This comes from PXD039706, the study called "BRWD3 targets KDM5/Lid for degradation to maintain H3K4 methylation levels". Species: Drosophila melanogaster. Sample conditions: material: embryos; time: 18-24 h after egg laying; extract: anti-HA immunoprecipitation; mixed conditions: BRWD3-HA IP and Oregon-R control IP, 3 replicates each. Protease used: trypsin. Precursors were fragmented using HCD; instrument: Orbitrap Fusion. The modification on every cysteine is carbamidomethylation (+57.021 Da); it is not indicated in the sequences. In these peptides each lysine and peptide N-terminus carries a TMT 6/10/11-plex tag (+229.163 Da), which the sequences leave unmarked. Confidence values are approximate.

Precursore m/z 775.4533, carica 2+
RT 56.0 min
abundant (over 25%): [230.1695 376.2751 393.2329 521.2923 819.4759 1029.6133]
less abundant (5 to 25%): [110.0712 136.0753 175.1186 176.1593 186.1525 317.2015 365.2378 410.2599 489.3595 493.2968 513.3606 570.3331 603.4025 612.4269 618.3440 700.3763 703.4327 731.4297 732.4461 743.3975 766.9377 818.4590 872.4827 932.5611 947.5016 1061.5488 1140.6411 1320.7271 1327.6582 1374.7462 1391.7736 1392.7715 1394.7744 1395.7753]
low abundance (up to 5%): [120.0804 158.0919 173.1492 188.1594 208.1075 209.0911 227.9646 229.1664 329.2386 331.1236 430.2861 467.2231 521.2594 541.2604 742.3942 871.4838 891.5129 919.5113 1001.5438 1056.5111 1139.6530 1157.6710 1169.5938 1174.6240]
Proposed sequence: YQPISENIK [confident]
Monoisotopic mass: 1548.8917 Da
Backbone bonds with an ion: 8 of 8
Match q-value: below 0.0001
Organism: Drosophila melanogaster
Order not fixed by the main ion series: none
Assigned peaks:
cleaved tag	230.1695
b2	521.2923
y7	1029.6133
b1	393.2329
y1	376.2751
y5	819.4759
a1	365.2378
a2	493.2968
b7	1061.5488
y2	489.3595
y3	603.4025
y4	732.4461
b4	731.4297
b6	947.5016
y8-NH3	1140.6411
b5	818.4590
b3	618.3440
y6	932.5611
imm(Y)	136.0753
parent-NH3++	766.9377
y8-H2O++	570.3331
a4	703.4327
int(PISEN)	541.2604
b8	1174.6240
y8	1157.6710
int(SEN)	331.1236
y8-H2O	1139.6530
a6	919.5113